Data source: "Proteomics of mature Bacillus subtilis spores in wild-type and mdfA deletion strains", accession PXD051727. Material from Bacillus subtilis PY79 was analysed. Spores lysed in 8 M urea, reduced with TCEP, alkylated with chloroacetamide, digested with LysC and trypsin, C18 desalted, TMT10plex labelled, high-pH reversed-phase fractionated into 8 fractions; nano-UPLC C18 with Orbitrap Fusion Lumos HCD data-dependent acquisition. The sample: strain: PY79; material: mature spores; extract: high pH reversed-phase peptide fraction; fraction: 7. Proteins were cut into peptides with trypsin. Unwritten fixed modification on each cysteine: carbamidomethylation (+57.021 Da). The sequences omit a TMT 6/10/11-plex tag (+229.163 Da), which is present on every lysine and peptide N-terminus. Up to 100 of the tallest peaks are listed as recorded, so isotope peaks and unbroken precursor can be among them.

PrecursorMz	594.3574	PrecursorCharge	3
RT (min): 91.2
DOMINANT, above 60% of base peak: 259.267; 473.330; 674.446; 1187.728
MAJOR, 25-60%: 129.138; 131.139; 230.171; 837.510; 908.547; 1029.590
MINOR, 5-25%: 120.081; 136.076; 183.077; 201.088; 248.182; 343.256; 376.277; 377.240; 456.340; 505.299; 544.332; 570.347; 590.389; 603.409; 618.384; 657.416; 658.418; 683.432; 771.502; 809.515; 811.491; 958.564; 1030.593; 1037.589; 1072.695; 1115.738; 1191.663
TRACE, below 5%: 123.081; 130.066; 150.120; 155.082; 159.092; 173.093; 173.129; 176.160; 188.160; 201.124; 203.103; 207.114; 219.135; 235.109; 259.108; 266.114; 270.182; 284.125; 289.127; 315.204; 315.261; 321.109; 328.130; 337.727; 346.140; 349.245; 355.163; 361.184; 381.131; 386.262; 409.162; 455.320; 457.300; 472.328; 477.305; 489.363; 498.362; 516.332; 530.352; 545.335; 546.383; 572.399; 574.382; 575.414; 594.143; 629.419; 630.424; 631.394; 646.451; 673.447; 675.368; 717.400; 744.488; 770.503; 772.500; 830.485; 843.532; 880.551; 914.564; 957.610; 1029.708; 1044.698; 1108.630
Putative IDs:
1) LLFAYAEATVPK [confident]
Formula: C80[13C]8H139N15[15N]2O21 | Calculated monoisotopic mass: 1780.0541 Da | Explained intensity: 52% | Cleavages seen: 11 of 11 | Source protein: Putative propionyl-CoA carboxylase beta chain (yqjD, P54541) | Location: 375-386 | Taxon: Bacillus subtilis | Precursor neutral mass: 1780.050 Da
Labelled peaks:
120.081 → imm. F
129.138 → reporter ion
131.139 → reporter ion
136.076 → imm. Y
155.082 → internal AT-H2O
173.093 → internal AT
173.129 → internal TV-CO
183.077 → internal AE-H2O
201.088 → internal AE
201.124 → internal TV
207.114 → internal AY-CO
230.171 → cleaved tag
235.109 → internal AY
315.261 → a1
343.256 → b1
376.277 → y1
455.320 → y2-H2O
456.340 → b2
473.330 → y2
572.399 → y3
575.414 → a3
603.409 → b3
646.451 → a4
673.447 → y4
674.446 → b4
744.488 → y5
809.515 → a5
837.510 → b5
880.551 → a6
908.547 → b6
1037.589 → b7
1108.630 → b8
1191.663 → b9-H2O